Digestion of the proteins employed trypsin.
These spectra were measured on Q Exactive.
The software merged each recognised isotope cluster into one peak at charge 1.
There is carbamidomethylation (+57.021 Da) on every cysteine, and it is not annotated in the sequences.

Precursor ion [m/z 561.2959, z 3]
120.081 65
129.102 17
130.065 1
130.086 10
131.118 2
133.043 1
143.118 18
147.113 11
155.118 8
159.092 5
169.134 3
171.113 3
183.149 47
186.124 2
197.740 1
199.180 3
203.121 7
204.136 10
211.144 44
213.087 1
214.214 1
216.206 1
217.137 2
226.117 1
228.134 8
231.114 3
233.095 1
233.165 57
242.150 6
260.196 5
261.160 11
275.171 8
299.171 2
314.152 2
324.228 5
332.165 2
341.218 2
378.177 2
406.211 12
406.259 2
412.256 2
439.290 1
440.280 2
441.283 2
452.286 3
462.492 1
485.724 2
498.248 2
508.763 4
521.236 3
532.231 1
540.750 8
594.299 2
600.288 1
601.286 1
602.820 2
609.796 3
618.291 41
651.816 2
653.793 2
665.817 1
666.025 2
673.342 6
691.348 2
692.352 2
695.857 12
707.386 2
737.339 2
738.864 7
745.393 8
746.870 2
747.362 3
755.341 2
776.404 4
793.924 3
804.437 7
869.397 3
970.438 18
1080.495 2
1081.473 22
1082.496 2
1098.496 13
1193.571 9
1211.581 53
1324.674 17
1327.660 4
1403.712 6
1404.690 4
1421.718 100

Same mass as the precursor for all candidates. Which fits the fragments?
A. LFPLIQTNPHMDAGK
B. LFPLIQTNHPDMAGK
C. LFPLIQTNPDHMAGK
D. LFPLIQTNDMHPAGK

Answer B: LFPLIQTNHPDMAGK. For the b and y ions, the match counts are 14 for A, 16 for B, 14 for C and 13 for D.

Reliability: 0.99
Fragment ions:
mz,ion
120.081,immonium F
129.102,y1-H2O
130.086,y1-NH3
147.113,y1
183.149,internal PL-CO
186.124,y2-H2O
204.136,y2
211.144,internal PL
213.087,internal PD
233.165,a2
242.150,internal IQ
261.160,b2
275.171,y3
324.228,internal PLI
378.177,y7(2+)
406.211,y4
452.286,internal PLIQ
485.724,y9(2+)
521.236,y5
540.750,y10-H2O(2+)
600.288,y6-H2O
618.291,y6
737.339,y7-H2O
755.341,y7
869.397,y8
970.438,y9
1080.495,y10-H2O
1081.473,y10-NH3
1098.496,y10
1193.571,y11-H2O
1211.581,y11
1324.674,y12
1403.712,y13-H2O
1404.690,y13-NH3
1421.718,y13